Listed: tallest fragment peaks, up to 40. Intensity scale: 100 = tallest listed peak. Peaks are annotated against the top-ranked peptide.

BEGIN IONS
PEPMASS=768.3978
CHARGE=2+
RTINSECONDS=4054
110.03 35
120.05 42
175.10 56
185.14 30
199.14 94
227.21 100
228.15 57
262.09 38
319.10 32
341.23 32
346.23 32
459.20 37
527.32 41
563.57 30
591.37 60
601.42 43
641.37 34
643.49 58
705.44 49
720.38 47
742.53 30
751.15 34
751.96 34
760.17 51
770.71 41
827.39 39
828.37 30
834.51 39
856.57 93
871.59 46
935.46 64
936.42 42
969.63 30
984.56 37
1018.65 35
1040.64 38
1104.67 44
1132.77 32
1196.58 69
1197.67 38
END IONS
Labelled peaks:
175.10,y1 +R
591.37,y5
705.44,y6 +N
834.51,y7 +E
935.46,y8 +T
1196.58,y10 +NF
227.21,b2 +LI
601.42,b5 +INF
199.14,a2
120.05,imm. F
936.42,y8 isotope
1197.67,y10 isotope
Peptide candidates:
#1 LIINFTENPAM(+15.99)TR (very strong)
Modified residues: oxidation on M11 | Molecular formula: C67H110N18O21S | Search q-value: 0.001 | Residues whose order the peaks leave open: N4-F5, P9-T12

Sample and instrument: For digestion, trypsin was used. Data acquired on Orbitrap Eclipse. Expect fragment mass errors of up to 0.5 m/z.